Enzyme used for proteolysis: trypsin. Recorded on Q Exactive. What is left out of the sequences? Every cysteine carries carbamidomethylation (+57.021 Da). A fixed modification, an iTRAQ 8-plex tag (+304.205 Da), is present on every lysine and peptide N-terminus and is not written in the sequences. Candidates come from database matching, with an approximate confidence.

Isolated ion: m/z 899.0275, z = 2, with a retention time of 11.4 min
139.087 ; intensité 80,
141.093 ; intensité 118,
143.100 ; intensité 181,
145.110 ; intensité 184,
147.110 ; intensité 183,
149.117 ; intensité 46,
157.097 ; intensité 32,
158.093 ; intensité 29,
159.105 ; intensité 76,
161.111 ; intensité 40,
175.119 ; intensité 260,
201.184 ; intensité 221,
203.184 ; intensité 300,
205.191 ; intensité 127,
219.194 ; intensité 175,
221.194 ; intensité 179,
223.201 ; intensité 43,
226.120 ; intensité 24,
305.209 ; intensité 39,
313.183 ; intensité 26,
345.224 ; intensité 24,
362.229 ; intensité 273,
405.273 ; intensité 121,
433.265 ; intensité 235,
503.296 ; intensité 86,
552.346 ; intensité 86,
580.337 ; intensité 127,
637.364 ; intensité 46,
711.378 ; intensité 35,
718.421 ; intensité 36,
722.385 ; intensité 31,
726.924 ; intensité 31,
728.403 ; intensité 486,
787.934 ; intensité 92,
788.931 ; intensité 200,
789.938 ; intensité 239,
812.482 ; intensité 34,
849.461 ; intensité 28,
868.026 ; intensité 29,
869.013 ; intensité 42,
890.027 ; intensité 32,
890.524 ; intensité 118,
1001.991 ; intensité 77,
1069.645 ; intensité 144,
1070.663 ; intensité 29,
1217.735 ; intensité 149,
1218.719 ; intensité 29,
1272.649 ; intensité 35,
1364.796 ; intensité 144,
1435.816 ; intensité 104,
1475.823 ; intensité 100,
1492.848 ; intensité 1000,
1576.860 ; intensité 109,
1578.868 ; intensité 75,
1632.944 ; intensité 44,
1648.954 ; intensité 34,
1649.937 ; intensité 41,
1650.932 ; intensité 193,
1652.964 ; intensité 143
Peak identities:
175.119 y1 +R
345.224 y3 +VA
503.296 y5 +GT
728.403 y7 +PQ
1217.735 y9 +GK
1364.796 y10 +F
1435.816 y11 +A
718.421 y11²⁺
362.229 b1 +G
433.265 b2 +A
580.337 b3 +F
637.364 b4 +G
1069.645 b5 +K
726.924 b9²⁺
158.093 y1-NH3
711.378 y7-NH3
405.273 a2
552.346 a3
890.027 p-H2O²⁺
890.524 p-NH3²⁺
Sequence: GAFGKPQGTVAR
How sure: high, 99%
Elemental formula: C66[13C]14H133N23[15N]2O21; Precursor mass error: -6.3 ppm; Bonds covered: 8 of 11; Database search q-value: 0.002; From protein: QM (QM, Q5UBZ7); Position in protein: 117-128; Neutral mass: 1796.040 Da